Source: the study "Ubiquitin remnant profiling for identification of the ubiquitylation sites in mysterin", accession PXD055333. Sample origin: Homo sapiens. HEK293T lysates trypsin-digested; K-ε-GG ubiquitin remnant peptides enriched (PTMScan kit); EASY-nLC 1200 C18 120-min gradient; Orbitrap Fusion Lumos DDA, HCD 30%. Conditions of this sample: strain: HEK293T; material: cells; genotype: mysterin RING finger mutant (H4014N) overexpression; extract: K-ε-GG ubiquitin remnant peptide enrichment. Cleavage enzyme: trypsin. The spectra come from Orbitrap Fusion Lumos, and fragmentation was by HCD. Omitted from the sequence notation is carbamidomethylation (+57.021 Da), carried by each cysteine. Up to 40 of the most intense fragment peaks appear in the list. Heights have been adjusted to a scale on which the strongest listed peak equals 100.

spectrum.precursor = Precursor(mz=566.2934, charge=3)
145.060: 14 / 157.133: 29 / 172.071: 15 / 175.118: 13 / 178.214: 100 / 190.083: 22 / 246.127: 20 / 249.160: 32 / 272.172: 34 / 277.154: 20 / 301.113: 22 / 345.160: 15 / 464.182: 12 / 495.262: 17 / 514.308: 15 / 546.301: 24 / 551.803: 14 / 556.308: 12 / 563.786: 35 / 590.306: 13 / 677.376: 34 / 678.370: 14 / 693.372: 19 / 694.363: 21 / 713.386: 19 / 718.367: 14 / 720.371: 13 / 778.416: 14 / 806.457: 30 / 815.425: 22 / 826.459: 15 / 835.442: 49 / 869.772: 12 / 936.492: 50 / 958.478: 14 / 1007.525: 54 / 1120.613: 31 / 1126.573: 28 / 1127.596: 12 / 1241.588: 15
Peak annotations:
* 175.12 = y1
* 272.17 = y2
* 514.31 = y3
* 677.38 = y4
* 778.42 = y5
* 835.44 = y6
* 936.49 = y7
* 1007.53 = y8
* 1120.61 = y9
* 301.11 = b3
* 464.18 = b4
* 495.26 = y8-H2O^2
* 551.80 = y9-H2O^2
* 145.06 = a2
Candidate peptides:
#1 DGQYILATGTYK[+114.0429]PR: 0.99
Mods: a diglycine remnant of ubiquitin on K12; Theoretical neutral mass: 1695.8580 Da; Intensity explained: 39%; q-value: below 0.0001; Protein's organism: Homo sapiens; Observed mass: 1695.858 Da